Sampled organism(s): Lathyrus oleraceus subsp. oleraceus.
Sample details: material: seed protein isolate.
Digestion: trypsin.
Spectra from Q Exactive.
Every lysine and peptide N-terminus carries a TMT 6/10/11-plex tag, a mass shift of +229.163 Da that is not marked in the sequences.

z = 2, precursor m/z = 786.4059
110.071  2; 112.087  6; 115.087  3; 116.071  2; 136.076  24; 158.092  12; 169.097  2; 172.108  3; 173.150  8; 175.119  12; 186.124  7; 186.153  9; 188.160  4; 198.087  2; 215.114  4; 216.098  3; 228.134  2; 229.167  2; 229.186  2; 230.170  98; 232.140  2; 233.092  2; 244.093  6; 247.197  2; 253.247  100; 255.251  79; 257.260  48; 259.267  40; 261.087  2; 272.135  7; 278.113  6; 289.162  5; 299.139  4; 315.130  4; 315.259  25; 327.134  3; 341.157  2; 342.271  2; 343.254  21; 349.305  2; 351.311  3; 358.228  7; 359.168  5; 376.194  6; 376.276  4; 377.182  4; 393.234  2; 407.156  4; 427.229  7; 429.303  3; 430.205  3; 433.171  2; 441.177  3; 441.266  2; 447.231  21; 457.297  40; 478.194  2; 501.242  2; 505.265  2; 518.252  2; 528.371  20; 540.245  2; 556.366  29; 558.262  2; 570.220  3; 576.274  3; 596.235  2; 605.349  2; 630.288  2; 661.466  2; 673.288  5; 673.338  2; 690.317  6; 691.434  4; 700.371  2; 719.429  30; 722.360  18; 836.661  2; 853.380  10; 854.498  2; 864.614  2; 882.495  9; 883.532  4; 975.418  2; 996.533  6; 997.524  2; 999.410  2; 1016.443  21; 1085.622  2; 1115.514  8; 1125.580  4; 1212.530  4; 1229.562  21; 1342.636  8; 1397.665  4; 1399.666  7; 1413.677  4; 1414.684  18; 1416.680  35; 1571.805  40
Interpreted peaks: 175.12 y1 | 232.14 y2 | 289.16 y3 | 376.19 y4 | 447.23 y5 | 576.27 y6 | 690.32 y7 | 853.38 y8 | 1016.44 y9 | 1115.51 y10 | 558.26 y10^2 | 1229.56 y11 | 343.25 b1 | 457.30 b2 | 556.37 b3 | 719.43 b4 | 882.50 b5 | 996.53 b6 | 1125.58 b7 | 158.09 y1-17 | 215.11 y2-17 | 272.14 y3-17 | 359.17 y4-17 | 430.21 y5-17 | 673.29 y7-17 | 999.41 y9-17 | 1212.53 y11-17 | 315.26 a1 | 429.30 a2 | 528.37 a3 | 691.43 a4 | 854.50 a5 | 1571.81 parent | 198.09 int(ASG-18) | 216.10 int(ASG) | 315.13 int(NEA) | 377.18 int(NVY) | 407.16 int(YNE) | 441.18 int(YYN) | 478.19 int(YNEA) | 540.25 int(NVYY) | 570.22 int(YYNE) | 112.09 imm(R-17) | 136.08 imm(Y) | 230.17 intact tag
Top hit: INVYYNEASGGR (firm)
Modified residues: only the fixed ones; Error: +1.9 ppm; Explained intensity: 52%; Bonds covered: 11 of 11; Neutral mass: 1570.797 Da